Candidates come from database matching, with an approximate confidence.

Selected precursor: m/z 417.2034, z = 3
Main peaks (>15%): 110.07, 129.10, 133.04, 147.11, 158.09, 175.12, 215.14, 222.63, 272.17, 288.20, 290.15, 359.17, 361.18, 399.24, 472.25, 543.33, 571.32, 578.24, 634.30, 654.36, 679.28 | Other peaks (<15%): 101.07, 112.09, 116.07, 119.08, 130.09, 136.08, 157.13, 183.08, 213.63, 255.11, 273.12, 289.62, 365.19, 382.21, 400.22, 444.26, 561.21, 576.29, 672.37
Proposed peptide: SDRIVTC(+57.02)GADR
Probability: 99%
Modifications: carbamidomethylation on C7 | Mass error: +0.2 ppm | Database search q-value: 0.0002 | From protein: Actin-related protein 2/3 complex subunit 1A (ARPC1A, Q92747) | Protein's organism: Homo sapiens | Order not shown by the fragments: S1-R3, C7-G8
Peaks accounted for: 175.12 y1+ | 290.15 y2+ | 361.18 y3+ | 578.24 y5+ | 289.62 y5++ | 359.17 b3+ | 472.25 b4+ | 571.32 b5+ | 672.37 b6+ | 158.09 y1-NH3+ | 273.12 y2-NH3+ | 561.21 y5-NH3+ | 654.36 b6-H2O+ | 444.26 a4+ | 543.33 a5+ | 112.09 Imm-R-NH3 | 133.04 Imm-C(cam)

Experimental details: Organism of origin: Homo sapiens. Proteins were digested with trypsin. Mass spectrometer: Q Exactive HF.